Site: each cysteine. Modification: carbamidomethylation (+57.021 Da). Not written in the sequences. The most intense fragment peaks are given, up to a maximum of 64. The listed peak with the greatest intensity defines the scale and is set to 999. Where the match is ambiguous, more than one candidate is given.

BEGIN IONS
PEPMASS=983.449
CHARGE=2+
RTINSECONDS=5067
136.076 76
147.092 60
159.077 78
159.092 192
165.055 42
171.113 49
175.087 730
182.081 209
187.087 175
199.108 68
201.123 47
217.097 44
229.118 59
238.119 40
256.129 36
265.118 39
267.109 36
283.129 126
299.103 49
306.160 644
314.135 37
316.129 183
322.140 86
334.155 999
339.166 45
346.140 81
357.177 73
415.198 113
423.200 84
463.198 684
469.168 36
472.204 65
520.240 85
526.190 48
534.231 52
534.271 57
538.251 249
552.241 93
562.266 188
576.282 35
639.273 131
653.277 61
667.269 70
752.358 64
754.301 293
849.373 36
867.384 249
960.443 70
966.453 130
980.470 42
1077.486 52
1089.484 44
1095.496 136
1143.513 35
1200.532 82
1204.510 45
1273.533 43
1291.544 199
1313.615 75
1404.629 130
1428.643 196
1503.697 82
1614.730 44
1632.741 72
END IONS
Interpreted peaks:
- 136.076: imm(Y)
- 159.077: internal TG
- 159.092: imm(W)
- 171.113: internal GI
- 182.081: y1
- 199.108: internal PT
- 201.123: internal IS
- 229.118: internal EV
- 238.119: internal PTG-18
- 256.129: internal PTG
- 265.118: y2-18
- 267.109: internal EH
- 283.129: y2
- 306.160: a2
- 314.135: internal DPT
- 316.129: internal WE
- 322.140: y3-18
- 334.155: b2
- 357.177: internal PTGT
- 415.198: internal WEV
- 423.200: internal HGID
- 463.198: b3
- 469.168: internal SDEH
- 520.240: y5-18
- 534.271: a4
- 538.251: y5
- 562.266: b4
- 653.277: y6
- 752.358: y14(2+)
- 960.443: y9
- 1089.484: y10
- 1143.513: b9
- 1200.532: b10
- 1204.510: y11
- 1273.533: y12-18
- 1291.544: y12
- 1313.615: b11
- 1404.629: y13
- 1428.643: b12
- 1503.697: y14
- 1614.730: y15-18
- 1632.741: y15
Best hit: FWEVISDEHGIDPTGTY (prob. 99%)
Molecular formula: C90H124N20O30
Calculated monoisotopic mass: 1964.8792 Da
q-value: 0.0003
Measured neutral mass: 1964.883 Da
Cleavage: one end was not made by the enzyme

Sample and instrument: The peptides come from proteins digested with trypsin. Instrument of acquisition: Q Exactive.